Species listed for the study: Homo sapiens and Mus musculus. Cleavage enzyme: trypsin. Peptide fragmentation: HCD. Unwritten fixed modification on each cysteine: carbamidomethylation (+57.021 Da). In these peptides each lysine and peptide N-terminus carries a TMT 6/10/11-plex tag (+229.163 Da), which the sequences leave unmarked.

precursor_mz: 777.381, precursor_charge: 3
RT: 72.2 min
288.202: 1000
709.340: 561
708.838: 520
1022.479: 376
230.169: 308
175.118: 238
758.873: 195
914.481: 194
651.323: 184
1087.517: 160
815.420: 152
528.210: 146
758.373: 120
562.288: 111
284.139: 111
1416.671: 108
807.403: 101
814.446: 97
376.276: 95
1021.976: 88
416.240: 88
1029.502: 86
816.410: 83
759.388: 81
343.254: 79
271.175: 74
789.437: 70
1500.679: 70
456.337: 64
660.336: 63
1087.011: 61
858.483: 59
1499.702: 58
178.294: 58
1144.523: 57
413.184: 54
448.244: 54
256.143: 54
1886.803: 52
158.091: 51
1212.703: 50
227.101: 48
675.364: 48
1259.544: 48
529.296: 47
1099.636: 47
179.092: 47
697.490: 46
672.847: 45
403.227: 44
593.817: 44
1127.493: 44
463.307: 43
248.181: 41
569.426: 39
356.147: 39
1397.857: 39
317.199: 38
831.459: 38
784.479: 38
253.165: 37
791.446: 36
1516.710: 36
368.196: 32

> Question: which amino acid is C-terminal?
Residue: arginine (R).

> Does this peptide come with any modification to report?
Negative.

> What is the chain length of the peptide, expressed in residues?
17 residues in total.

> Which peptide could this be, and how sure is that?
SMNLRPEEDDVPWEDLR, probability 99%

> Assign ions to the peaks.
y1 +R 175.12
y2 +L 288.20
y3 +D 403.23
y6 +PWE 815.42
y7 +V 914.48
y8 +D 1029.50
y9 +D 1144.52
b1 +S 317.20
b2 +M 448.24
b3 +N 562.29
b4 +L 675.36
b5 +R 831.46
b5²⁺ 416.24
b7²⁺ +PE 529.30
b8²⁺ +E 593.82
b9²⁺ +D 651.32
b10 +D 1416.67
b10²⁺ 708.84
b11²⁺ +V 758.37
b15²⁺ 1021.98
y1-NH3 158.09
y2-NH3 271.18
y9-NH3 1127.49
b5-NH3 814.45
internal-PE 227.10
internal-PW-CO 256.14
internal-PW 284.14
internal-PEE 356.15
internal-PWE 413.18
internal-PWED 528.21
tag ion 230.17
b10²⁺ isotope 709.34
b11²⁺ isotope 758.87

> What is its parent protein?
N-alpha-acetyltransferase 25, NatB auxiliary subunit (Naa25, Q8BWZ3, Mus musculus), residues 637 to 653.